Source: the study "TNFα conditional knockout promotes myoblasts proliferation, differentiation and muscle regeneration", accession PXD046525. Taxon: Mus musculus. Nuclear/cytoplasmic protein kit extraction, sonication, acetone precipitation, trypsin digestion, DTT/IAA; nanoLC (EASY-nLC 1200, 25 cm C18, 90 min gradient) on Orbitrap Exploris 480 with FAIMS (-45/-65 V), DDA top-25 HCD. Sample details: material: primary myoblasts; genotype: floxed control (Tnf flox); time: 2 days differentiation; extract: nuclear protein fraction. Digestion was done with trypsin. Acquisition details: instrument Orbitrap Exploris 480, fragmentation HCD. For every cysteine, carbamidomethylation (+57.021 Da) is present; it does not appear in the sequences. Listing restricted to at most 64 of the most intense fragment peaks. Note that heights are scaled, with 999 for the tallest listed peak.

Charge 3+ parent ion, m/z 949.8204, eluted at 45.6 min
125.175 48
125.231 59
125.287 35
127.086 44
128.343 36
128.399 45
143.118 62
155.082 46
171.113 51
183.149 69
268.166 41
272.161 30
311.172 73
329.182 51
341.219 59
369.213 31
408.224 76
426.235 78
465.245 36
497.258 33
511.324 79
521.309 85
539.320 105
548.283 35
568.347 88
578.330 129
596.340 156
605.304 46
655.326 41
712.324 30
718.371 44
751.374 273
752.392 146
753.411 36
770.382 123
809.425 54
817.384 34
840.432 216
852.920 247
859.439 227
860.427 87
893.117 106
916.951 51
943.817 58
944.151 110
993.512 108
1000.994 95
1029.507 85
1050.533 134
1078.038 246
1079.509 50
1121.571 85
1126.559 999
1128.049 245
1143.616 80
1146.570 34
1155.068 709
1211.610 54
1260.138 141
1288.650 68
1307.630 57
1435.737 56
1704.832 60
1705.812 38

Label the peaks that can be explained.
809.425: y_9
993.512: y_11 +PS
497.258: y_11²⁺
1050.533: y_12 +G
1121.571: y_13 +A
1307.630: y_15 +GE
1435.737: y_16 +K
718.371: y_16²⁺
1704.832: y_19 +PGD
852.920: y_19²⁺
916.951: y_21²⁺ +GA
1000.994: y_23²⁺ +PA
1029.507: y_24²⁺ +G
1078.038: y_25²⁺ +P
1126.559: y_26²⁺ +P
1155.068: y_27²⁺ +G
1211.610: y_28²⁺ +I
1260.138: y_29²⁺ +P
1288.650: y_30²⁺ +G
859.439: y_30³⁺
893.117: y_31³⁺ +T
171.113: b_2 +GL
272.161: b_3 +T
329.182: b_4 +G
426.235: b_5 +P
539.320: b_6 +I
596.340: b_7 +G
1143.616: b_14
311.172: b_4-H2O
408.224: b_5-H2O
521.309: b_6-H2O
578.330: b_7-H2O
143.118: a_2
511.324: a_6
568.347: a_7
943.817: p-H2O³⁺
944.151: p-NH3³⁺
127.086: GP-CO internal
155.082: GP internal
268.166: GPI internal
369.213: LTGP internal

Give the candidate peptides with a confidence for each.
GLTGPIGPPGPAGAPGDKGEAGPSGPPGPTGAR (99%)